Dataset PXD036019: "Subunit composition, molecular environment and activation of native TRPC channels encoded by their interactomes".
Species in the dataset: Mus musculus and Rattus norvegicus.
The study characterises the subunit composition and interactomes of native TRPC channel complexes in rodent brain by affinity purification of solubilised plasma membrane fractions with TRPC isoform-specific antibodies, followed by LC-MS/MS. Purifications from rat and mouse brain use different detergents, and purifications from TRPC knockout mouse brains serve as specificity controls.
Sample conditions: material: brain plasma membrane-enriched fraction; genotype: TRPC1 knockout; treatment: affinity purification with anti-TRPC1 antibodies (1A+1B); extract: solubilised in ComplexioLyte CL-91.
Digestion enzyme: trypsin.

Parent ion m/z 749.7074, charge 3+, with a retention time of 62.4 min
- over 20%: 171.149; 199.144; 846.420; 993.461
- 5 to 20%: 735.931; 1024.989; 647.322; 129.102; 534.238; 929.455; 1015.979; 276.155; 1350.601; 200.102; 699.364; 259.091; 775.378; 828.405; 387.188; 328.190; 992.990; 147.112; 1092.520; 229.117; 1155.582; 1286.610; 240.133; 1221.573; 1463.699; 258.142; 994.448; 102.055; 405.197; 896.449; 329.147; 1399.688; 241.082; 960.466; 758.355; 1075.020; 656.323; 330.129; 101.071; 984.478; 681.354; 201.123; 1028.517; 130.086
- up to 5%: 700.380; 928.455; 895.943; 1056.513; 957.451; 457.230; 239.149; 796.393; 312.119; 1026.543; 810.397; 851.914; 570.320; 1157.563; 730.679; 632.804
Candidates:
1) VVEEAQKLEEVM[+15.9949]AQLEEEK (prob. 0.99)
Calculated mass: 2246.0988 Da
Error: +0.7 ppm
Explained intensity: 87%
Backbone bonds with an ion: 16 of 18
Species: Mus musculus
Precursor neutral mass: 2246.100 Da
Matched peaks: imm Q (101.071), imm E (102.055), y1-H2O (129.102), y1-NH3 (130.086), y1 (147.112), a2 (171.149), b2 (199.144), int AQ (200.102), int VE-CO (201.123), int VE (229.117), int EE-H2O (241.082), y2-H2O (258.142), int EE (259.091), y2 (276.155), int EEA-H2O (312.119), b3 (328.190), int EAQ (329.147), int EEA (330.129), y3-H2O (387.188), y3 (405.197), b4 (457.230), y4 (534.238), y5 (647.322), b6 (656.323), y6-NH3 (758.355), y6 (775.378), y13^2 (796.393), y7-H2O (828.405), y7 (846.420), y14-NH3^2 (851.914), y15^2 (895.943), y15^2 isotope (896.449), y16-CH4SO^2 (928.455), y8-CH4SO (929.455), y16^2 (960.466), y17-CH4SO^2 (992.990), y8 (993.461), y8 isotope (994.448), y17-H2O^2 (1015.979), y17^2 (1024.989), b9 (1026.543), y9-CH4SO (1028.517), y9 (1092.520), b10 (1155.582), y10-CH4SO (1157.563), y10 (1221.573), y11-CH4SO (1286.610), y11 (1350.601), y12-CH4SO (1399.688), y12 (1463.699)